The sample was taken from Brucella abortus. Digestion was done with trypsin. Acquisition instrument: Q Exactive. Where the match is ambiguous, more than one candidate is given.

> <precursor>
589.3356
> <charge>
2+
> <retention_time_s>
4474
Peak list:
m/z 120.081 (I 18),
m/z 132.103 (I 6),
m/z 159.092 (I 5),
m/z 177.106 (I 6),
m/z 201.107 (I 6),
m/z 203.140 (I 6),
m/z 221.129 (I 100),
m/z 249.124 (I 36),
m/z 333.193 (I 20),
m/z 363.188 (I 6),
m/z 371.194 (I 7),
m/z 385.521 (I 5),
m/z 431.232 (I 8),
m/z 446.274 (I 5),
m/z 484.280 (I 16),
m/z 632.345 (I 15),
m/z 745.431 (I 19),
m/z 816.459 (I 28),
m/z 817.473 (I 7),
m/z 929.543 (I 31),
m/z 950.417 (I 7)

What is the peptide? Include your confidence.
- TFLAIADLWK (prob. 0.99)

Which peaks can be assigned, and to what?
333.193 y2, 446.274 y3, 632.345 y5, 745.431 y6, 816.459 y7, 929.543 y8, 249.124 b2, 221.129 a2, 371.194 int(AIAD), 120.081 imm F, 159.092 imm W

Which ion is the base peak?
Identity of m/z 221.129: a2 - the first 2 residues (TF), charge 1+, minus CO.

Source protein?
Uncharacterized protein (BruAb2_0909, Q576Y8), residues 22 to 31.

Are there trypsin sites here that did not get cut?
No missed cleavages.